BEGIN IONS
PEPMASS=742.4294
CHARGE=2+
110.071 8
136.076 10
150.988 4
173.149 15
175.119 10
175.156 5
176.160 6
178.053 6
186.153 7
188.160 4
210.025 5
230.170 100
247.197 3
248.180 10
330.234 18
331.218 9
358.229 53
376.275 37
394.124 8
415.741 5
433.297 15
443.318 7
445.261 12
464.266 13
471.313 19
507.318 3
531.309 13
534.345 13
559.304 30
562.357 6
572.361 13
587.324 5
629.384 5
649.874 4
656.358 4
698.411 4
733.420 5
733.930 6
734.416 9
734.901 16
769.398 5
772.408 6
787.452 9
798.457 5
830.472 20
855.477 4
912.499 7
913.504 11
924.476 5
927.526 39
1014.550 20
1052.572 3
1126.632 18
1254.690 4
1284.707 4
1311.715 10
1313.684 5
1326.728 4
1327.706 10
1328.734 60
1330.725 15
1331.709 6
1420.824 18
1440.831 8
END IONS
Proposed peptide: [TMT6plex]-QLTGGTYTGK[TMT6plex] (prob. 99%)
Formula: C60[13C]8H112N14[15N]2O20; Mass error: -0.4 ppm; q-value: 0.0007; Source protein: Collagen alpha-5(VI) chain (COL6A5, A8TX70); Protein positions: 514-523
Interpreted peaks: 136.076 -> Y immonium | 230.170 -> whole tag | 330.234 -> a1 | 358.229 -> b1 | 376.275 -> y1 | 433.297 -> y2 | 443.318 -> a2 | 471.313 -> b2 | 534.345 -> y3 | 572.361 -> b3 | 629.384 -> b4 | 733.420 -> prec-18^2 | 787.452 -> b6 | 798.457 -> y5 | 855.477 -> y6 | 912.499 -> y7 | 1126.632 -> y9

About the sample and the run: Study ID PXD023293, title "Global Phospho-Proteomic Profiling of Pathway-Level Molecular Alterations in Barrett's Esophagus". Species of origin: Homo sapiens. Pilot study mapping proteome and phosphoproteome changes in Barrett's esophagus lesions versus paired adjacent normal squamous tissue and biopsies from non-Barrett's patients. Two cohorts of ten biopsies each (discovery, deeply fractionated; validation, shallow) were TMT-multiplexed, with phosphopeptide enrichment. Recorded for this sample: material: esophageal biopsy; multiplexed: Barrett's esophagus, paired adjacent normal and non-Barrett's control biopsies. Proteins were digested with trypsin. MS used: Q Exactive HF-X. Multiply charged fragments may be listed at their singly charged m/z, since the data were charge-deconvoluted.